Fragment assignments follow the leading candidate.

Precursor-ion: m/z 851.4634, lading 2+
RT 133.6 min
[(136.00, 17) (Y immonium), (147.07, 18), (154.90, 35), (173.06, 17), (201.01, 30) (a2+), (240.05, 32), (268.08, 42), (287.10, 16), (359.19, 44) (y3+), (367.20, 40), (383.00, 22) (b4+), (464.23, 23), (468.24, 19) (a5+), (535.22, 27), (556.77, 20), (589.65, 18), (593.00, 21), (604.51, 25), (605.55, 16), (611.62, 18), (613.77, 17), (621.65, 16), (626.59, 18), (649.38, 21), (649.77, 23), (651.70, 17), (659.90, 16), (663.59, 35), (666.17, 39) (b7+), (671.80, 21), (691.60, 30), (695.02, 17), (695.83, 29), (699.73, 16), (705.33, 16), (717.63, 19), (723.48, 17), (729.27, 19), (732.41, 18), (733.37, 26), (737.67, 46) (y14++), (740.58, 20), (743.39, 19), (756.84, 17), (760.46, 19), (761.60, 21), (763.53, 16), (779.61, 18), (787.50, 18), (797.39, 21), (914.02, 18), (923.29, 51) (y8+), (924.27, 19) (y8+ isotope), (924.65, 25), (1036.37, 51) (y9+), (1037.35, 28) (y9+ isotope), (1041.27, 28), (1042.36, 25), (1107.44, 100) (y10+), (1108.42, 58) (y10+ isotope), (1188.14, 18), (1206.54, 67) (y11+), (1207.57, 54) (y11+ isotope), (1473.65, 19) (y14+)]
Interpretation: DLPGIVAIYNSTVPSR
Assignment confidence: 99%
Modifications: none
Formula: C76H124N20O24
Error: +1.5 ppm
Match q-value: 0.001
Protein match: N-acetyltransferase family protein (H16_A1572, Q0KBB7)
Protein positions: 12-27
Species: Cupriavidus necator

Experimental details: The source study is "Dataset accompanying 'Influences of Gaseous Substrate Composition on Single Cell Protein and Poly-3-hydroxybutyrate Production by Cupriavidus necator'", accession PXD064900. The origin of the sample is Cupriavidus necator H16. Experimental condition: strain: H16 (ATCC 17699); material: cell pellet; medium: defined minimal medium DSM 55 modified. Digested with trypsin. These spectra were measured on Orbitrap Fusion Lumos. Low-resolution MS/MS; allow 0.5 m/z on fragment masses.